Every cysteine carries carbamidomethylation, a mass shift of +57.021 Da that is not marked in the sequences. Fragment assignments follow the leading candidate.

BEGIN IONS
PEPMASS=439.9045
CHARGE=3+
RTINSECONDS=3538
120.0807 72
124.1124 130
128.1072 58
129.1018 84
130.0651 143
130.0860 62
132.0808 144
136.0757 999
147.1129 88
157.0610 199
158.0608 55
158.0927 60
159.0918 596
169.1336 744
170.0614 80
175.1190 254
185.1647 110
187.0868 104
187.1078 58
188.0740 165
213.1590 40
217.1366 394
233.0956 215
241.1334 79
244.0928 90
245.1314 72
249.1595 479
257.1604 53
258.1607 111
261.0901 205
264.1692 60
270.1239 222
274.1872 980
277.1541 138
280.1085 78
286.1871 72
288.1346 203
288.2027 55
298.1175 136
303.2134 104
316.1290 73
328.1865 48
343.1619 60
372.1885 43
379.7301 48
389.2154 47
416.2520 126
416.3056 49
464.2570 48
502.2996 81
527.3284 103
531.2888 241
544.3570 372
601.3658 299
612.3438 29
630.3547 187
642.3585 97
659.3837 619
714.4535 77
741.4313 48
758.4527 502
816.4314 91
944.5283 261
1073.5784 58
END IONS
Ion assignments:
147.1129  y1+
303.2134  y2+
544.3570  y4+
659.3837  y5+
758.4527  y6+
379.7301  y6++
944.5283  y7+
1073.5784  y8+
245.1314  b2+
129.1018  y1-H2O+
130.0860  y1-NH3+
286.1871  y2-NH3+
527.3284  y4-NH3+
264.1692  y4-NH3++
642.3585  y5-NH3+
741.4313  y6-NH3+
464.2570  y7-NH3++
217.1366  a2+
343.1619  internal VDQ
159.0918  imm. W
Best candidate: IMEWVDQIRK, probability 99%
Chemical formula: C59H96N16O16S
Precursor error: +0.4 ppm
Neutral mass: 1316.692 Da
Stretches of unproven order: I1-M2, Q7-I8

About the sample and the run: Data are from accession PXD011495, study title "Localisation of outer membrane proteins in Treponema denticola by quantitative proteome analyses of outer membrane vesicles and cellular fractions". Sample: Treponema denticola ATCC 35405. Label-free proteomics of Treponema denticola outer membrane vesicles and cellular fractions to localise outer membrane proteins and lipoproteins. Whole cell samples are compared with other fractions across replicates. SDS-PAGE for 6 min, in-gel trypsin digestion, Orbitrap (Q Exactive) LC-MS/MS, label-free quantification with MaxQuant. Conditions of this sample: strain: ATCC 35405. enzyme=trypsin. What were the spectra measured on? Q Exactive.